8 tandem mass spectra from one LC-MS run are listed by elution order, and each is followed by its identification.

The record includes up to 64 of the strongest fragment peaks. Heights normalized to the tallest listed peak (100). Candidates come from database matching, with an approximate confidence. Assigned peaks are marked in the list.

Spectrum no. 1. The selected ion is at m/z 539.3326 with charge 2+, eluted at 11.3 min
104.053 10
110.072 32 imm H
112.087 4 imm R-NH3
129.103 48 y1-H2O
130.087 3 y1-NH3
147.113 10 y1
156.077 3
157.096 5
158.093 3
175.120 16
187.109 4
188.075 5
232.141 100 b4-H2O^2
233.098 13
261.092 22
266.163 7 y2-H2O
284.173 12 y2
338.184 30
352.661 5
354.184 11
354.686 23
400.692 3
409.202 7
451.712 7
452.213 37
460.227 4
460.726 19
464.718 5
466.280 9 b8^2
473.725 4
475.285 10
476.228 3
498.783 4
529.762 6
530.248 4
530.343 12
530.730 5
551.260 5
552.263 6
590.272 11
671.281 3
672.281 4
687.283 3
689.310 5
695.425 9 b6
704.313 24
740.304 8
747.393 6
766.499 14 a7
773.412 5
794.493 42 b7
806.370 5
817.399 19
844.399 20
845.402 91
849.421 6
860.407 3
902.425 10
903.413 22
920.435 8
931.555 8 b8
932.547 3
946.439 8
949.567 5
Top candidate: RPNLTLVHK [fairly confident, 90%]
Error: +4.8 ppm; Share of listed intensity explained: 35%; Organism: Nitratidesulfovibrio vulgaris; Neutral mass: 1076.651 Da
Probable second peptide in the scan: MEINHDYR (2+), giving y1 175.12, b2 261.09, y2 338.18, y4 590.27, y5 704.31, b6 740.30, y6 817.40, y7 946.44

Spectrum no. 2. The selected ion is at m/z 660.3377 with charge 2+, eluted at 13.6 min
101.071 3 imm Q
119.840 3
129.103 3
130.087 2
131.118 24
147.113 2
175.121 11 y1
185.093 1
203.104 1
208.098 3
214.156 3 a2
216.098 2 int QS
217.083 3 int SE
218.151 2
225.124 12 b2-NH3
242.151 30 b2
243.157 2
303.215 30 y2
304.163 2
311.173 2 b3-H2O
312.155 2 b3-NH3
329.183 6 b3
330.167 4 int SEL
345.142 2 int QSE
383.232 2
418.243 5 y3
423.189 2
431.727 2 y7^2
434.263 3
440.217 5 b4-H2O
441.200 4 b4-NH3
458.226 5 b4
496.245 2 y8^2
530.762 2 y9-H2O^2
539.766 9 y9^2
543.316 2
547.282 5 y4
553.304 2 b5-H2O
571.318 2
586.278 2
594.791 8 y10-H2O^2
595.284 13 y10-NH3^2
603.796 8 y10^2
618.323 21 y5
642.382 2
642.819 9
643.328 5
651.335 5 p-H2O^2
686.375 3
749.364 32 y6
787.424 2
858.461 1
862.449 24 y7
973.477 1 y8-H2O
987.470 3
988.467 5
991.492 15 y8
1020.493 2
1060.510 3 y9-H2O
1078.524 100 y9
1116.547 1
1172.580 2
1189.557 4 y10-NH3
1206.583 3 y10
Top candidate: LQSELMAEDKR [confident, 99%]
Error: +4.4 ppm; Share of listed intensity explained: 81%; Organism: Nitratidesulfovibrio vulgaris; Neutral mass: 1318.661 Da
Probable second peptide in the scan: TTEEATPEEIAK (2+), giving y1 147.11, b2 203.10, y2 218.15, y6 686.38, y7 787.42, y8 858.46, y10 1116.55

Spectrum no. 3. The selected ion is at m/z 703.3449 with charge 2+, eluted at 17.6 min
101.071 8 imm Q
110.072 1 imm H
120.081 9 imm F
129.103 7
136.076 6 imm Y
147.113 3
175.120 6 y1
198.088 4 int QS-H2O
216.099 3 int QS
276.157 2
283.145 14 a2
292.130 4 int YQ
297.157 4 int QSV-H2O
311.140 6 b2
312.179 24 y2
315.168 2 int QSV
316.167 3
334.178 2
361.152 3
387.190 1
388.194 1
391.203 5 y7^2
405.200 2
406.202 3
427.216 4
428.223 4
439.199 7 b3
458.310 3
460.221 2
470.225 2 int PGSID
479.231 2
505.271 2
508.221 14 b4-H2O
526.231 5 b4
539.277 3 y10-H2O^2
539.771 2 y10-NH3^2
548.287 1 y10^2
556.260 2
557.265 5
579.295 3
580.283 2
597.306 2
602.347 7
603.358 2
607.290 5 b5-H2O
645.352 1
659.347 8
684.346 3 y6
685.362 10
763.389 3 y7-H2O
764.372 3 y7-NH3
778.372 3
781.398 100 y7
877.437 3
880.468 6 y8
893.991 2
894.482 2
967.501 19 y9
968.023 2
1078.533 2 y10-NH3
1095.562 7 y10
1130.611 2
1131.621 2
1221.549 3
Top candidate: FYQSVPGSIDHR [fairly confident, 90%]
Error: -2.4 ppm; Share of listed intensity explained: 73%; Organism: Nitratidesulfovibrio vulgaris; Neutral mass: 1404.675 Da

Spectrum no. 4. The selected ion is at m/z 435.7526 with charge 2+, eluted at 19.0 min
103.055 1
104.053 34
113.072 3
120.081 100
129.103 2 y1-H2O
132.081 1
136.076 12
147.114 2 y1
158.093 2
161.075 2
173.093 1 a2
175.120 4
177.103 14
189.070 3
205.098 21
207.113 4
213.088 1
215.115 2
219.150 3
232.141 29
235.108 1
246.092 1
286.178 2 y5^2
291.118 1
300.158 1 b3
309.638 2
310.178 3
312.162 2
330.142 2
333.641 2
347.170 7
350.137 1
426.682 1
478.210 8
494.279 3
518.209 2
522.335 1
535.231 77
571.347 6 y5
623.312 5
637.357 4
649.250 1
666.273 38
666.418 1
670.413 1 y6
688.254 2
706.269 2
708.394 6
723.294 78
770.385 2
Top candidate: EAVPDVIK [fairly confident, 90%]
Error: +5.5 ppm; Share of listed intensity explained: 3%; Organism: Methanococcus maripaludis; Neutral mass: 869.491 Da
Probable second peptide in the scan: FGMGMDGR (2+), giving y1 175.12, b2 205.10, y2 232.14, y3 347.17, y4 478.21, y5 535.23, y6 666.27, y7 723.29

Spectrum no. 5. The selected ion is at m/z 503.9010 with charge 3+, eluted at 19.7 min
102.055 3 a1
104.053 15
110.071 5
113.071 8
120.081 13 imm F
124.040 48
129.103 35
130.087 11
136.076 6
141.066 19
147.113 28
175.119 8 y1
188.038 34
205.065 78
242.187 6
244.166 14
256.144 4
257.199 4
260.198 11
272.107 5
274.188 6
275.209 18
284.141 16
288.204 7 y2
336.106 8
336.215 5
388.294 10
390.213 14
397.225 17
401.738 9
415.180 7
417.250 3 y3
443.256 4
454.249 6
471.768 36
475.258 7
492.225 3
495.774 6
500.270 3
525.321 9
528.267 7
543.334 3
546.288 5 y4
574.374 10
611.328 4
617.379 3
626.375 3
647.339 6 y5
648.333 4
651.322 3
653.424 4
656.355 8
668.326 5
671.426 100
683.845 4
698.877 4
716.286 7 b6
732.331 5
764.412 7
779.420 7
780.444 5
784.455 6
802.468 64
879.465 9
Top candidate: ERDEEGFTEELR [fairly confident, 90%]
Error: +4.5 ppm; Share of listed intensity explained: 6%; Organism: Nitratidesulfovibrio vulgaris; Neutral mass: 1508.681 Da
Probable second peptide in the scan: GM(ox)MPWLKK (2+), giving y1 147.11, b2 205.07, y2 275.21, b3 336.11, y3 388.29, y4 574.37, y5 671.43, y6 802.47

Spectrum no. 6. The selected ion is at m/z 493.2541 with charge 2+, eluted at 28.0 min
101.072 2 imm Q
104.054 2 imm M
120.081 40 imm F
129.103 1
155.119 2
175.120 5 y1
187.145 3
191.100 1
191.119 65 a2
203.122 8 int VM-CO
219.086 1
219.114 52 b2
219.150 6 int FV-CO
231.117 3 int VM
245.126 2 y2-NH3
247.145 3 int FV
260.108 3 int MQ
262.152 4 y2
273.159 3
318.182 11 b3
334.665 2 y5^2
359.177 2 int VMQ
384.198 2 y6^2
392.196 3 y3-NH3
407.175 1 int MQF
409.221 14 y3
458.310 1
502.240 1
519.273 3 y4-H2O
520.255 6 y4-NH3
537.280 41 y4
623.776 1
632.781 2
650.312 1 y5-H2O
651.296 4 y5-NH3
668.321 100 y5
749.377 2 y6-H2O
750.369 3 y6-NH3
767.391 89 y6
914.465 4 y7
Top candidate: AFVMQFSR [confident, 99%]
Error: +8.6 ppm; Share of listed intensity explained: 97%; Organism: Nitratidesulfovibrio vulgaris; Neutral mass: 984.494 Da

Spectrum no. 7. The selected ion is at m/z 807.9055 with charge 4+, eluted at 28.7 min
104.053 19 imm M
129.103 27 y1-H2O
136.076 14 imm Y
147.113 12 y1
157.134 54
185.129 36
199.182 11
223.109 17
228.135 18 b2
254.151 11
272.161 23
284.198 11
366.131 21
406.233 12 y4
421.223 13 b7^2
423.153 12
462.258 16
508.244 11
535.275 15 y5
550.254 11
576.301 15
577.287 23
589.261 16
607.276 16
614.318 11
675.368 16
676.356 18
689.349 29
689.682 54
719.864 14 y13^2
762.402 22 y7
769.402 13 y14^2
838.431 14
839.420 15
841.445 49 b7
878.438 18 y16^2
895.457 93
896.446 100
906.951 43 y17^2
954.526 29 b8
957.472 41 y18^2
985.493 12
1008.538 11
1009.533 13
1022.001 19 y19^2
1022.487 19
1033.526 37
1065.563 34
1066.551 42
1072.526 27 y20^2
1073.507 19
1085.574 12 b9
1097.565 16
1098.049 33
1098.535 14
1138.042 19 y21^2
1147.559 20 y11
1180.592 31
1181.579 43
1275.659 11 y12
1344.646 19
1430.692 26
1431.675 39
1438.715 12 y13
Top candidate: INLKDQEIMTETGSMVYKDNGVNIETSAK [confident, 99%]
Error: +7.4 ppm; Share of listed intensity explained: 31%; Organism: Methanococcus maripaludis; Neutral mass: 3227.593 Da
Probable second peptide in the scan: AISYDGIGYVNDTVK (2+), giving b2 185.13, b3 272.16, y4 462.26, b5 550.25, y5 576.30, b6 607.28, y6 675.37, y7 838.43, y8 895.46, y9 1008.54, y10 1065.56, y11 1180.59, y13 1430.69

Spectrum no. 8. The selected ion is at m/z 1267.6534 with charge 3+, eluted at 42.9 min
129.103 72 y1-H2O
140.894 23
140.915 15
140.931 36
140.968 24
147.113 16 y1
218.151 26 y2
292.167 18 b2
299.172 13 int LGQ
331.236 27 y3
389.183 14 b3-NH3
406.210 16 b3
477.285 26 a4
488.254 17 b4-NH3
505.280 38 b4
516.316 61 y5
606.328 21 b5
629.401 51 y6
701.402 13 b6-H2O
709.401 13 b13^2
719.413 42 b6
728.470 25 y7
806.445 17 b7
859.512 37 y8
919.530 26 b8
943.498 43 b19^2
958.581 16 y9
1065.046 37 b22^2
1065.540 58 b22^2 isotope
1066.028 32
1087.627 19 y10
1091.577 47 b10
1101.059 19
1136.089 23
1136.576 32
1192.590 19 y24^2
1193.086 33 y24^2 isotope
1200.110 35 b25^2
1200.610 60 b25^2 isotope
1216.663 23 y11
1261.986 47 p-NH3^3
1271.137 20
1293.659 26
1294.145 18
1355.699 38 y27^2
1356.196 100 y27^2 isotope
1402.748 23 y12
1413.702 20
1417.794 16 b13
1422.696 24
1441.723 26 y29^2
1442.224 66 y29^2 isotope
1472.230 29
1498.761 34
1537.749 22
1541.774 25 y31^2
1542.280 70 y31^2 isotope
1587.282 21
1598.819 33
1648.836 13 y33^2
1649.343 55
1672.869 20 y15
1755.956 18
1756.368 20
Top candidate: KYNVTLSLGDGLRPGAGADAGDAAQWEEVMVLGQLAK [confident, 99%]
Error: +4.7 ppm; Share of listed intensity explained: 72%; Organism: Nitratidesulfovibrio vulgaris; Neutral mass: 3799.938 Da

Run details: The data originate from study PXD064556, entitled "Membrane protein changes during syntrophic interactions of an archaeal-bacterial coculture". Organisms in this study: Nitratidesulfovibrio vulgaris str. Hildenborough and Methanococcus maripaludis S2. The study examines how membrane proteins change when the methanogenic archaeon Methanococcus maripaludis grows in syntrophic coculture with the bacterium Desulfovibrio vulgaris. Monocultures of each partner and cocultures were grown anaerobically in CCMA medium to stationary phase, in 5 biological replicates each, and analysed by label-free proteomics. Digestion protease: trypsin. Instrument = Orbitrap Exploris 480; fragmentation = HCD.